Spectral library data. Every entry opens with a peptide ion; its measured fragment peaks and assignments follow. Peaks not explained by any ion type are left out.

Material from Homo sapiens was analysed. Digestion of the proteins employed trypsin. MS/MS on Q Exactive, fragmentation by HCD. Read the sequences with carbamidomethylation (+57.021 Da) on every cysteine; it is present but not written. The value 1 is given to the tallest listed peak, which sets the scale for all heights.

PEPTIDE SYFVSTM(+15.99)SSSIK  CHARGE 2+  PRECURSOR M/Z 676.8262
120.081,"0.66" imm F
129.103,"0.16" y1-18
130.087,"0.13" y1-17
136.076,"0.41" imm Y
147.113,"0.17" y1
173.129,"0.07" internal SI-28
201.123,"0.04" internal SI
219.150,"0.32" internal FV-28
223.108,"1.00" a2
247.144,"0.08" internal FV
251.103,"0.63" b2
260.197,"0.05" y2
347.229,"0.06" y3
398.172,"0.22" b3
434.263,"0.04" y4
521.294,"0.06" y5
668.330,"0.04" y6
705.380,"0.05" y7-64
769.376,"0.07" y7
792.413,"0.27" y8-64
856.411,"0.30" y8
891.481,"0.12" y9-64
955.475,"0.15" y9
1038.546,"0.08" y10-64
1102.544,"0.07" y10
Estimated probability: 99%

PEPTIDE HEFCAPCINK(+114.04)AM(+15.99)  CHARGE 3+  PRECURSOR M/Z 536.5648
102.056,"0.11" imm E
110.072,"0.64" imm H
120.081,"0.27" imm F
133.043,"0.15" imm C(cam)
166.054,"0.62" y1
173.092,"0.13" y2-64
237.091,"0.24" y2
239.115,"0.13" a2
249.098,"0.08" b2-18
267.109,"0.47" b2
287.608,"0.17" b4^2
371.176,"0.10" internal PCI
396.168,"0.23" b3-18
414.178,"0.22" b3
428.226,"0.23" internal NK(+114.04)A
470.272,"0.11" internal INK(+114.04)
479.231,"0.18" y3
485.219,"0.10" internal PCIN
541.308,"0.08" internal INK(+114.04)A
574.209,"0.38" b4
593.273,"0.13" y4
617.252,"0.24" a5
645.247,"1.00" b5
706.355,"0.09" y5
902.329,"0.09" b7
Estimated probability: 99%